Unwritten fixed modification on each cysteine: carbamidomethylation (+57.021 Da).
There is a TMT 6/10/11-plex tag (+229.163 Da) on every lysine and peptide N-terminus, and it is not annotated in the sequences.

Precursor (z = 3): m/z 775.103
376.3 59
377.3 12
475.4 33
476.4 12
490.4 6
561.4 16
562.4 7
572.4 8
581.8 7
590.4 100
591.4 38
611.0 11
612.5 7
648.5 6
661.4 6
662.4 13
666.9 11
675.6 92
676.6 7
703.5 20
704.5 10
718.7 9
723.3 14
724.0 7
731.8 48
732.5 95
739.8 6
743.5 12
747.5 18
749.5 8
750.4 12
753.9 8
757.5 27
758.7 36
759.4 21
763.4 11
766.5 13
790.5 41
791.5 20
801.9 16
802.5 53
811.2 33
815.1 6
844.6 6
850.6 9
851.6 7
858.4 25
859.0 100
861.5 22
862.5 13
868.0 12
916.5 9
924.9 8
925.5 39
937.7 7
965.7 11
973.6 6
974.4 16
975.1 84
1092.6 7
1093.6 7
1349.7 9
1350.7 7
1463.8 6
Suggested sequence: FLASTTNQQEIASLDVK
Estimated probability: 99%
Elemental formula: C97[13C]8H173N23[15N]2O33 | Theoretical neutral mass: 2322.2837 Da | Bonds covered: 14 of 16 | From protein: SWI/SNF-related matrix-associated actin-dependent regulator of chromatin subfamily D member 2 (SMARCD2, Q92925) | Location: 423-439 | Precursor neutral mass: 2322.287 Da | Residues the ladder does not order: F1-L2, N7-Q8
Annotated peaks:
376.3 y1
475.4 y2
476.4 y2 13C
490.4 b2
561.4 b3
562.4 b3 13C
572.4 y3-18
590.4 y3
591.4 y3 13C
611.0 b9^2
648.5 b4
675.6 b10^2
703.5 y4
704.5 y4 13C
731.8 b11^2
749.5 b5
758.7 b12-18^2
790.5 y5
791.5 y5 13C
801.9 b13-18^2
811.2 b13^2
844.6 y6-17
850.6 b6
861.5 y6
862.5 y6 13C
924.9 b15^2
965.7 b16-18^2 or y16-17^2
1092.6 b8
1349.7 b10
1350.7 b10 13C

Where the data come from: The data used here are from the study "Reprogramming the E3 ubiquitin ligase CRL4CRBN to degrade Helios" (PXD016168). The specimen is from Homo sapiens. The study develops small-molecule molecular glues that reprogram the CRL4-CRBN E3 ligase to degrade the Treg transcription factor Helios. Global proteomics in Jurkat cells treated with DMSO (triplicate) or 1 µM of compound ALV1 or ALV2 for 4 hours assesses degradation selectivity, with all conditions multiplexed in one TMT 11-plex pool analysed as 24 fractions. Recorded for this sample: run type: fraction series; strain: Jurkat; material: cells; health: T-cell acute lymphoblastic leukemia cell line; time: 4 hours; tmt channels: vehicle (DMSO) x3, ALV1 1 µM, ALV2 1 µM; fraction: 7. Protein digestion was performed with trypsin. Instrument: Orbitrap Fusion Lumos; fragmentation: CID. Expect fragment mass errors of up to 0.5 m/z.